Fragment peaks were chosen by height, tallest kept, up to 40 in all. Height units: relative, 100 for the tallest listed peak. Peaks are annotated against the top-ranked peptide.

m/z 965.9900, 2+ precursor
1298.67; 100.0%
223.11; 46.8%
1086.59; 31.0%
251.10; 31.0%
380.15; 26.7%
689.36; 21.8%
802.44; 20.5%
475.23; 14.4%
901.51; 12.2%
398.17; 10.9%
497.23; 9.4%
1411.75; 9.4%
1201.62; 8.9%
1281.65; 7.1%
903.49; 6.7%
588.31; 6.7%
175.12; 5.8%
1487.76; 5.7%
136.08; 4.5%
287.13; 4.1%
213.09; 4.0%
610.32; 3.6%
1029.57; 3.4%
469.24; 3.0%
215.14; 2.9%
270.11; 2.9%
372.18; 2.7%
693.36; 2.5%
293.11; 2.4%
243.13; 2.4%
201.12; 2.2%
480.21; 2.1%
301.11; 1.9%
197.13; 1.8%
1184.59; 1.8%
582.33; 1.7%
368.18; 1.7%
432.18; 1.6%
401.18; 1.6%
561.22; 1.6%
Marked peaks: y1 (175.12); y12 (1487.76); b2-H2O (213.09); b3-H2O (270.11); Imm-Y (136.08)
Peptide call: ETGRYIDISVNQHSRR (0.60)
Precursor neutral mass: 1929.965 Da

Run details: The sample was sourced from Schistosoma mansoni. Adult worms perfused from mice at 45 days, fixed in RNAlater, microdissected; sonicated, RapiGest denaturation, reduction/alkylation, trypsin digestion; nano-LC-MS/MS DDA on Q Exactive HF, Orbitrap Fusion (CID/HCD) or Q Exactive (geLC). Digested with trypsin.